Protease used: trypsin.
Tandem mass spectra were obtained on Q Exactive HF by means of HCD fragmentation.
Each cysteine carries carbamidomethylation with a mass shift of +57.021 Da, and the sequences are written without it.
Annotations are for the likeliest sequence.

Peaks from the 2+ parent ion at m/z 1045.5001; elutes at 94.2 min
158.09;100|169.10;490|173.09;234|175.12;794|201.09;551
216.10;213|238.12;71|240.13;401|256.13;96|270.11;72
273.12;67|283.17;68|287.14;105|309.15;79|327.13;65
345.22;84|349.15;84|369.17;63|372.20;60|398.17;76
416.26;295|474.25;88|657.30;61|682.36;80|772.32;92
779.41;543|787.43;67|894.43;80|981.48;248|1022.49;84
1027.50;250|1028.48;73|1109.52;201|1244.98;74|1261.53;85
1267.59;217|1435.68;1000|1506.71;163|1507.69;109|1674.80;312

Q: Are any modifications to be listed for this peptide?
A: No, nothing to report.

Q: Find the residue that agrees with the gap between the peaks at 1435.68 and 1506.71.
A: gap=71.03; residue=alanine (A); residue mass=71.04

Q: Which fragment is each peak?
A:
175.12,y1
416.26,y4
779.41,y7
894.43,y8
1022.49,y10
1109.52,y11
1267.59,y13
1435.68,y15
1506.71,y16
1674.80,y18
201.09,b2
158.09,y1-NH3
270.11,b3-H2O
398.17,b4-H2O
173.09,a2
169.10,internal-PA
216.10,internal-SQ
238.12,internal-PAS-H2O
240.13,internal-PAA
256.13,internal-PAS
287.14,internal-ASGA

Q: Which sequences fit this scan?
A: AESQPAAPASASGADSFEGAIR - 0.99

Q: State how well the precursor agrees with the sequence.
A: m/z calculated: 1045.4929. Resulting error: +6.9 ppm.

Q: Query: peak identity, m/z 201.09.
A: Ion: b2. m/z: 201.09. Corresponds to the first 2 residues (AE), charge 1+.

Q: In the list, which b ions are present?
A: b2.

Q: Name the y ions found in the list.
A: y1, y4, y7, y8, y10, y11, y13, y15, y16 and y18.